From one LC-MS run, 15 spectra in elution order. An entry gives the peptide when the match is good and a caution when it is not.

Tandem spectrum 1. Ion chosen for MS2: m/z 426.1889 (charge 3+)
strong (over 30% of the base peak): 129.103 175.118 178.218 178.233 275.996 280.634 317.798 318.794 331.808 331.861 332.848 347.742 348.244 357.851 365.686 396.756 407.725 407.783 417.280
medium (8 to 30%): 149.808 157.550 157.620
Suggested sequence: no confident match

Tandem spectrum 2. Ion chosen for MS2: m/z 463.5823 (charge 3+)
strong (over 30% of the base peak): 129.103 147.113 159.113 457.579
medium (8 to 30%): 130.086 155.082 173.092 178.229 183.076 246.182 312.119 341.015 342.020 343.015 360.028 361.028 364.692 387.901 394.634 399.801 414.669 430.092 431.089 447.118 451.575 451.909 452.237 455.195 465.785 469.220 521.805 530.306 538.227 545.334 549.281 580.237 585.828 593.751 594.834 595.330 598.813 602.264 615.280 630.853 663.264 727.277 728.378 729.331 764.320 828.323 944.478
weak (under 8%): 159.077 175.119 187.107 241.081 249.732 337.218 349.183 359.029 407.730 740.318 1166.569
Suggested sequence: EAEEKEKEGIVK
Estimated probability: 0.98
Other possibilities: none
What each peak is:
mz,ion
457.58,parent-H2O(3+)
129.10,y(1)-H2O
147.11,y(1)
130.09,y(1)-NH3
183.08,b(2)-H2O
585.83,y(10)-H2O(2+)
465.79,y(8)(2+)
312.12,b(3)-H2O
545.33,y(5)
594.83,y(10)(2+)
530.31,y(9)(2+)
173.09,a(2)
246.18,y(2)
337.22,y(6)(2+)

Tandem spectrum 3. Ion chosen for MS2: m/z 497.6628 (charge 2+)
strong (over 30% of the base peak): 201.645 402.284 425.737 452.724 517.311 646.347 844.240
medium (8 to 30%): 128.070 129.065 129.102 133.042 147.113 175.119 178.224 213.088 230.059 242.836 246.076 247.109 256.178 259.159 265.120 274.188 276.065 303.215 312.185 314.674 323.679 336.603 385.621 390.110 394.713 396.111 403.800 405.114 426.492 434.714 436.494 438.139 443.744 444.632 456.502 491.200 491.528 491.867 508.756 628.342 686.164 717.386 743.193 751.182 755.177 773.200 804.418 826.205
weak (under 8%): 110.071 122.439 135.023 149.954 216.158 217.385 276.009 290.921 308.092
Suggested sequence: no reliable match

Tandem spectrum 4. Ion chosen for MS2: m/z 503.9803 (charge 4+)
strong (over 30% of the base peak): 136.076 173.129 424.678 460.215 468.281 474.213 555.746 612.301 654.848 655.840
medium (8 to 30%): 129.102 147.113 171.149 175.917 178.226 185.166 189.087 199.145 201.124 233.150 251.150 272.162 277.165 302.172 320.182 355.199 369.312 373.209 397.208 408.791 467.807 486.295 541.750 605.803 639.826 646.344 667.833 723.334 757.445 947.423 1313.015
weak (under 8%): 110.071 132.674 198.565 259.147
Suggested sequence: unidentified

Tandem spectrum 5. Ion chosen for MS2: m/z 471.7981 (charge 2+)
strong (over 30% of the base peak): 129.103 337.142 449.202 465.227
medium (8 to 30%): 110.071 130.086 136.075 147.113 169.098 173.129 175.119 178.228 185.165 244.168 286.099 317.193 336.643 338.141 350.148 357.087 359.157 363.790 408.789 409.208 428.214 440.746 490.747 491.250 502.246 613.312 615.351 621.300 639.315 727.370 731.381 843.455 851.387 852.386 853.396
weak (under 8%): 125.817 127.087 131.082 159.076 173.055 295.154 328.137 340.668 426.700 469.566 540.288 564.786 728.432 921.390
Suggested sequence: no confident match

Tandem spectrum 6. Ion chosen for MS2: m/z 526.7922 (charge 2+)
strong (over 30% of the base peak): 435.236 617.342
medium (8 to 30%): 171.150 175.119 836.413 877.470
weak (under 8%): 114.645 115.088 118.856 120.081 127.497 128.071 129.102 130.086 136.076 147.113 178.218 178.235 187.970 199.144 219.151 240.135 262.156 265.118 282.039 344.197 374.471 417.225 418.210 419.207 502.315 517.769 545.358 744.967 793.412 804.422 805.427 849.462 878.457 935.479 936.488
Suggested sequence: unassigned

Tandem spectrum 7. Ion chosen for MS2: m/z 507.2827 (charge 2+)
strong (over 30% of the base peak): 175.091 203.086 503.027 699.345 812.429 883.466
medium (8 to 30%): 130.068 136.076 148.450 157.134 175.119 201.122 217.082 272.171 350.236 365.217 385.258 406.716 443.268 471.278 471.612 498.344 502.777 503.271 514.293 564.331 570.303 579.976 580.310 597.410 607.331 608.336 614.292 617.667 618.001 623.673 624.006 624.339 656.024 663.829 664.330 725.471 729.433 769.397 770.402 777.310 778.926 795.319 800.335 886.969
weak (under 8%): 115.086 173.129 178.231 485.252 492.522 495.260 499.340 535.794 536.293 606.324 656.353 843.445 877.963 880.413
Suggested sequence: unknown

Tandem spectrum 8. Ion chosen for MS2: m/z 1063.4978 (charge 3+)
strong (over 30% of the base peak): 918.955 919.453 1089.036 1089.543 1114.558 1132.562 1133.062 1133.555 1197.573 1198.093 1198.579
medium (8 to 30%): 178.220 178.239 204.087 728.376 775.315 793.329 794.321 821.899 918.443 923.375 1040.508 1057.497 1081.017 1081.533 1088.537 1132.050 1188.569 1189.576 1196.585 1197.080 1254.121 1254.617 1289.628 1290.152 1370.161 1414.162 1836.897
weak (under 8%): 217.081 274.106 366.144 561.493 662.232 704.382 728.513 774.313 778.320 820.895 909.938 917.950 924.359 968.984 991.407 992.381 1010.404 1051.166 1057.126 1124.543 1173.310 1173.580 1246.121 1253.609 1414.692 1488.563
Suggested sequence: no reliable match

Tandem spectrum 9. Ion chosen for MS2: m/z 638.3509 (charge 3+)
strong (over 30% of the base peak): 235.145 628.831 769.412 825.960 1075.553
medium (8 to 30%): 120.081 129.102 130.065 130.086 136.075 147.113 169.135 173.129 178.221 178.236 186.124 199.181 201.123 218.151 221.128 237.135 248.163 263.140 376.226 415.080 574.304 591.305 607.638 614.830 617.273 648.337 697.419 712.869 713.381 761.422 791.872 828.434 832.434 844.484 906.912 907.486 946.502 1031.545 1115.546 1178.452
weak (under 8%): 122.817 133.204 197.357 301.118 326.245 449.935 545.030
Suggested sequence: VYLLYRPGHYDILYK
Estimated probability: 0.90
Other possibilities: none
What each peak is:
mz,ion
825.96,y(13)(2+)
235.15,a(2)
769.41,y(12)(2+)
136.08,imm Y
263.14,b(2)
129.10,y(1)-H2O
907.49,y(14)(2+)
147.11,y(1)
130.09,y(1)-NH3
712.87,y(11)(2+)
376.23,b(3)

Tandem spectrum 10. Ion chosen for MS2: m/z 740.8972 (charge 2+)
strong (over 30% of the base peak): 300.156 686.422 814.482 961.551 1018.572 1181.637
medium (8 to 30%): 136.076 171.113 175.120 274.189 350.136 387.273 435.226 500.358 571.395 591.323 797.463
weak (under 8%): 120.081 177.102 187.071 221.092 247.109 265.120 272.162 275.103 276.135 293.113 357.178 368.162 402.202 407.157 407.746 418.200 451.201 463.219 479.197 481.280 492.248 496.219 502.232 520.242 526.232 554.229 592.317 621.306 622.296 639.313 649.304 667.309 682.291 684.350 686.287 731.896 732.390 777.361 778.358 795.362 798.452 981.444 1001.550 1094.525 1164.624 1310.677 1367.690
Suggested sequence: VAEGQHKEAKLDR
Estimated probability: 0.35
Other possibilities: none
What each peak is:
mz,ion
300.16,b(3)
1181.64,y(10)
171.11,b(2)
591.32,y(10)(2+)
175.12,y(1)
732.39,parent-NH3(2+)
272.16,a(3)
731.90,parent-H2O(2+)
622.30,b(6)
1164.62,y(10)-NH3
1310.68,y(11)
357.18,b(4)

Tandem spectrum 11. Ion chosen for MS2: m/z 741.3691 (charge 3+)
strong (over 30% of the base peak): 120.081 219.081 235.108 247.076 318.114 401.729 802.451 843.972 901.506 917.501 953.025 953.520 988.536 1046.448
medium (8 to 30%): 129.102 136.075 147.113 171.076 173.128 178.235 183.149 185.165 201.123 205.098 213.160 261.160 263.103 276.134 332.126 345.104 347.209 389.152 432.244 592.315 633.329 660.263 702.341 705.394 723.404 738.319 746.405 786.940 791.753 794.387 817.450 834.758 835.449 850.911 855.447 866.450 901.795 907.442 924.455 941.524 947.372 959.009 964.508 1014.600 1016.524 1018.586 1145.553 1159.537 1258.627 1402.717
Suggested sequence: FGAVFLWDTGSSVGEITGHNK
Estimated probability: 0.75
Other possibilities: none
What each peak is:
mz,ion
120.08,imm F
794.39,y(15)(2+)
924.46,y(17)(2+)
276.13,b(3)
147.11,y(1)
850.91,y(16)(2+)
855.45,y(8)
261.16,y(2)
129.10,y(1)-H2O
205.10,b(2)

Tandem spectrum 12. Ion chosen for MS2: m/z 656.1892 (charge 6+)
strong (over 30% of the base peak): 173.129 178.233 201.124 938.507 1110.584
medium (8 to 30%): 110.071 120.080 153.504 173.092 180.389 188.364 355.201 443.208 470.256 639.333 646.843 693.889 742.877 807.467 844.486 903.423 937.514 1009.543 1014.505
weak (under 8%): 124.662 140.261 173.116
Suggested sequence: none found

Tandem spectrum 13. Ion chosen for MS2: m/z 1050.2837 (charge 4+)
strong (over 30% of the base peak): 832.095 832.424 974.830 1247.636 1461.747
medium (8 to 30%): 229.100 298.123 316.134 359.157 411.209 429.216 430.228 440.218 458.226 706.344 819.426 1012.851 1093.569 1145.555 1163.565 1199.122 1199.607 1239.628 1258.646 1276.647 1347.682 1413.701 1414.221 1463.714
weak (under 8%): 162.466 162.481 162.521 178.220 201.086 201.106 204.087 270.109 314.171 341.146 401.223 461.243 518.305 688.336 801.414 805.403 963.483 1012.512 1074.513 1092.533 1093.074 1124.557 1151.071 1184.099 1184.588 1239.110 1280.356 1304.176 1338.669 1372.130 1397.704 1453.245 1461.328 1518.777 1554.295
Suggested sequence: GTEAVGSTFLEAIPMSLPPDVEFNRPFLC(cam)ILYDRNTK
Estimated probability: 0.90
Other possibilities: none
What each peak is:
mz,ion
832.42,y(20)(3+) 13C
1461.75,y(24)(2+)
1247.64,y(20)(2+)
832.10,y(20)(3+)
974.83,y(24)(3+)
359.16,b(4)
1199.61,y(30)(3+)
1163.57,b(12)
1276.65,b(13)
1093.57,y(17)(2+) 13C
1347.68,y(22)(2+)
1258.65,b(13)-H2O
458.23,b(5)
316.13,internal-PMS
298.12,internal-PMS-H2O
1199.12,y(19)(2+)
1012.85,y(25)(3+) 13C
1145.56,b(12)-H2O
430.23,a(5)
440.22,b(5)-H2O
429.22,internal-IPMS
229.10,internal-PM
1093.07,y(17)(2+)
1453.25,y(24)-NH3(2+)
314.17,internal-LEA
1092.53,b(11)
270.11,b(3)-H2O
1074.51,b(11)-H2O
1304.18,y(21)(2+)
461.24,internal-FLEA
1239.11,y(20)-NH3(2+)
1012.51,y(25)(3+)
963.48,b(10)
201.11,internal-PM-CO
518.31,y(4)
201.09,internal-EA
341.15,b(4)-H2O

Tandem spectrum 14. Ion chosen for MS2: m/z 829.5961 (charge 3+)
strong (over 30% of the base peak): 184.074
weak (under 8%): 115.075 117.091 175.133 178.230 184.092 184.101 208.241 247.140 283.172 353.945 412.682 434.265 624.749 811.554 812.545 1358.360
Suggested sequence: no peptide assigned

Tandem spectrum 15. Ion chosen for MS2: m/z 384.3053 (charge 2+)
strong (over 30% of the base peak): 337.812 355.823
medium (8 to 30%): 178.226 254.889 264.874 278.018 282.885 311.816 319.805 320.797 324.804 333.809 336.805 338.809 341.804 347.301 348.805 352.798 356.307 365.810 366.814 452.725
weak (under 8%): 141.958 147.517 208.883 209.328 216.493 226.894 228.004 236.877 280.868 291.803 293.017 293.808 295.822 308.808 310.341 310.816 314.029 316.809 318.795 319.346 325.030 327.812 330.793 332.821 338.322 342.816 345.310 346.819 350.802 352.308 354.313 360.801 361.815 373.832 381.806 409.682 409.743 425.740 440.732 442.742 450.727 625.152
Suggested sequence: unidentified

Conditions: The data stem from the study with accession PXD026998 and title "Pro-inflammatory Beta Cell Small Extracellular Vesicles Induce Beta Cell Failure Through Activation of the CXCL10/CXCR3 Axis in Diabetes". This one is from Mus musculus. Proteolysis: trypsin. Mass spectrometer: Orbitrap Fusion Lumos. Fragmentation method: HCD.